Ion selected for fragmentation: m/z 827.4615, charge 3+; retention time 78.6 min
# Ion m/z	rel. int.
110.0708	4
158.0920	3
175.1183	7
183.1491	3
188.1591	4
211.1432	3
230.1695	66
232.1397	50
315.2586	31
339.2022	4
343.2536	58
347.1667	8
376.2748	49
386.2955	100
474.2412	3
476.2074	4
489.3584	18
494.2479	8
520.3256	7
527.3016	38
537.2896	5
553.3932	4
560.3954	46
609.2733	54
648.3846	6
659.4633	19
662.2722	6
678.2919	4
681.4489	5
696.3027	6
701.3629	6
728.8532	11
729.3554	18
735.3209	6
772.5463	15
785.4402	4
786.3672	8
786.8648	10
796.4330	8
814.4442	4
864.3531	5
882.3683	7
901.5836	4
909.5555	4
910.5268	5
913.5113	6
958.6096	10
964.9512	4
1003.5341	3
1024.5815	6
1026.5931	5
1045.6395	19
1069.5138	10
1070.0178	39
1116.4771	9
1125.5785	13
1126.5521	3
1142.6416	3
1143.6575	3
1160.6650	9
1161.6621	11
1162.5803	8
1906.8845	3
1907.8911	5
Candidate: [TMT6plex]-EDVQLVLLQADELHQGSK[TMT6plex]
Probability: 90%
Modified residues: a TMT 6/10/11-plex tag on the N-terminus and a TMT 6/10/11-plex tag on K18; Monoisotopic mass: 2479.3688 Da; Mass error: -2.5 ppm; Intensity explained: 19%; Bond coverage: 9 of 17; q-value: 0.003; Protein: Regulator of microtubule dynamics protein 3 (Rmdn3, Q3UJU9); Observed mass: 2479.363 Da; Residues the ladder does not order: E1-D2, V3-Q4, L8-L13, G16-S17
Fragment ions:
- 376.2748: y1
- 520.3256: y3
- 648.3846: y4
- 785.4402: y5
- 474.2412: b2
- 701.3629: b4
- 814.4442: b5
- 913.5113: b6
- 1026.5931: b7
- 796.4330: b5-H2O
- 110.0708: immonium H
- 230.1695: tag ion

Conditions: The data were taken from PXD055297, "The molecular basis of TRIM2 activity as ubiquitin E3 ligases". Species listed for the study: Homo sapiens and Mus musculus. Recorded for this sample: method: TMT isobaric labelling, high pH reversed-phase fractionation, nanoLC-MS/MS DDA; fraction: fraction 11. Peptides were produced with trypsin as the protease. Fragmentation method: HCD.